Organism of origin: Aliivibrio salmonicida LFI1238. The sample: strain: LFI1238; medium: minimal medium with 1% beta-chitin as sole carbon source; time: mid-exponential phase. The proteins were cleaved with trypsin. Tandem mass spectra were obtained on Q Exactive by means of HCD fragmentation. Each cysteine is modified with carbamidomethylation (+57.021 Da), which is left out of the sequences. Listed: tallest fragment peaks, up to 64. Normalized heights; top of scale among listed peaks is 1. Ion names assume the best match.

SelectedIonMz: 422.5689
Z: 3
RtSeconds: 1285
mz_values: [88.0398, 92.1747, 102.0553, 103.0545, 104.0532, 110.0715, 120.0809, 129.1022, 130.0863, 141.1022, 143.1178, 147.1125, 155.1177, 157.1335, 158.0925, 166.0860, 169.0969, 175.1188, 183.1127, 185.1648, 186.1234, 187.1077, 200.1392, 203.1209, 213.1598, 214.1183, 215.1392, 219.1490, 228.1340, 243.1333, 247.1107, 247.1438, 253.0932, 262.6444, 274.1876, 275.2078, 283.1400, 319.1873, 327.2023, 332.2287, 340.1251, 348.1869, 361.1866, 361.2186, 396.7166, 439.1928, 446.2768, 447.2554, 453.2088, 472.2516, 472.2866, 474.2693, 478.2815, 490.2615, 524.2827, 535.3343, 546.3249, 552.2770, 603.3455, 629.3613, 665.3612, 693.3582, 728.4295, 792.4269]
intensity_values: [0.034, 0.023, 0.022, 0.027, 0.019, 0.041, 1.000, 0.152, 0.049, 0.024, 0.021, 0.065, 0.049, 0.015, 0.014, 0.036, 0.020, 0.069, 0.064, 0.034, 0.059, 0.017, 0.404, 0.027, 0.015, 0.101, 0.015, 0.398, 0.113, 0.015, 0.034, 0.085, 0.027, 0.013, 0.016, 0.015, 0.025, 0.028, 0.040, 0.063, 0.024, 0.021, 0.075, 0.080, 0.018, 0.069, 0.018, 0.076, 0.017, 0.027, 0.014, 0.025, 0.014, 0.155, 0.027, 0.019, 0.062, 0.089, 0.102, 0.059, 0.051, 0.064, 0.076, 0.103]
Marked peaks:
imm D	88.0398
imm M	104.0532
imm F	120.0809
y1-H2O	129.1022
y1-NH3	130.0863
y1	147.1125
internal IV-CO	185.1648
internal GK	186.1234
internal NI-CO	200.1392
internal IV	213.1598
internal VN	214.1183
a2	219.1490
internal NI	228.1340
internal VM[Oxidation]	247.1107
b2	247.1438
y2	275.2078
internal VNI	327.2023
y3	332.2287
b3	361.1866
y7++	396.7166
a4	446.2768
y4	447.2554
b4	474.2693
y5	546.3249
y6-CH4SO	629.3613
y6	693.3582
y7-CH4SO	728.4295
y7	792.4269
Peptide call: FVNIVM[Oxidation]VDGKK
Confidence: confident
Elemental formula: C57H96N14O16S
Calculated mass: 1264.6849 Da
Mass error: -0.1 ppm
Explained intensity: 71%
Source protein: Small ribosomal subunit protein uS7 (rpsG, B6EPR6)
Protein positions: 26-36
Stretches of unproven order: F1-V2